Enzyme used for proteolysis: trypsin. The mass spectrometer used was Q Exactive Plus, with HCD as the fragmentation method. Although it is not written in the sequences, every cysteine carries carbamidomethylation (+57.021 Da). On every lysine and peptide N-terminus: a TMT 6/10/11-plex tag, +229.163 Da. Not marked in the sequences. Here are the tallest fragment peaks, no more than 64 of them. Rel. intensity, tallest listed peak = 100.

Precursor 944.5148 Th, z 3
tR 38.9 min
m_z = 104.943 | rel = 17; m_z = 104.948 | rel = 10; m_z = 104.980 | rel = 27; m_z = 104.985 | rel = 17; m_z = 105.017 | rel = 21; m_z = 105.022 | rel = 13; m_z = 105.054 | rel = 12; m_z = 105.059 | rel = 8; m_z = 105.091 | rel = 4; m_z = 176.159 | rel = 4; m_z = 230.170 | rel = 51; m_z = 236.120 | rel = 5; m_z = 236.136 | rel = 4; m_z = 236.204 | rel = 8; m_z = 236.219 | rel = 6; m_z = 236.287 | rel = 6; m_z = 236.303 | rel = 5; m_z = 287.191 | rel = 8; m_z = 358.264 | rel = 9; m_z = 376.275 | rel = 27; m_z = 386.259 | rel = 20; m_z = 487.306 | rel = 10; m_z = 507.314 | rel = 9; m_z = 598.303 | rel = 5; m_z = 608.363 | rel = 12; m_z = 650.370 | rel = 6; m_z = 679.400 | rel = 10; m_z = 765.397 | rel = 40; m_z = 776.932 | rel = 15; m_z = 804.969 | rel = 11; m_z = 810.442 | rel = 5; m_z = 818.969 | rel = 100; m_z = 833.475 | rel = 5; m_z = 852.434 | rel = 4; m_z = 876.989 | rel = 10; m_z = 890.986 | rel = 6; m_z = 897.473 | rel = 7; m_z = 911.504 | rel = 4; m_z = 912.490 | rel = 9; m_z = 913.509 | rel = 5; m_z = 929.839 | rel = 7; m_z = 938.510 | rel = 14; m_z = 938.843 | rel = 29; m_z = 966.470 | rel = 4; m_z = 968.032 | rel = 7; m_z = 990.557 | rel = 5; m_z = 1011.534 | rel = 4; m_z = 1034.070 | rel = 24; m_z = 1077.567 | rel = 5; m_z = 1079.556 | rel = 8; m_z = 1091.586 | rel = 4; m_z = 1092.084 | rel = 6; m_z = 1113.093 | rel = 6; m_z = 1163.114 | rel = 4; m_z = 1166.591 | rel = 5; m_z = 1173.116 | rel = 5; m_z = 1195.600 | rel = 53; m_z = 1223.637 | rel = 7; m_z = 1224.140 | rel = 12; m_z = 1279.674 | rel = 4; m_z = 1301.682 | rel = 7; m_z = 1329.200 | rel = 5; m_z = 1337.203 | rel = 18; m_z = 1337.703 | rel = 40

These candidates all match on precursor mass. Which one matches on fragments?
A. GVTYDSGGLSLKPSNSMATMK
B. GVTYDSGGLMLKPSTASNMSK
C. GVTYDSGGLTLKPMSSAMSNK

GVTYDSGGLSLKPSNSMATMK, option A. The matched b and y ions number 29 for A, 15 for B and 15 for C.

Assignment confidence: 99%
Peak annotations: 376.275 y1 | 507.314 y2 | 608.363 y3 | 679.400 y4 | 810.442 y5 | 897.473 y6 | 1195.600 y9 | 598.303 y9(2+) | 776.932 y10(2+) | 833.475 y11(2+) | 876.989 y12(2+) | 990.557 y15(2+) | 1034.070 y16(2+) | 1091.586 y17(2+) | 1173.116 y18(2+) | 1223.637 y19(2+) | 287.191 b1 | 386.259 b2 | 487.306 b3 | 650.370 b4 | 765.397 b5 | 852.434 b6 | 966.470 b8 | 1079.556 b9 | 1166.591 b10 | 1279.674 b11 | 818.969 b12(2+) | 968.032 b15(2+) | 1163.114 b19(2+) | 358.264 a2 | 938.510 p-18(3+) | 938.843 p-17(3+) | 230.170 tag ion | 1092.084 y17(2+) iso1 | 1224.140 y19(2+) iso1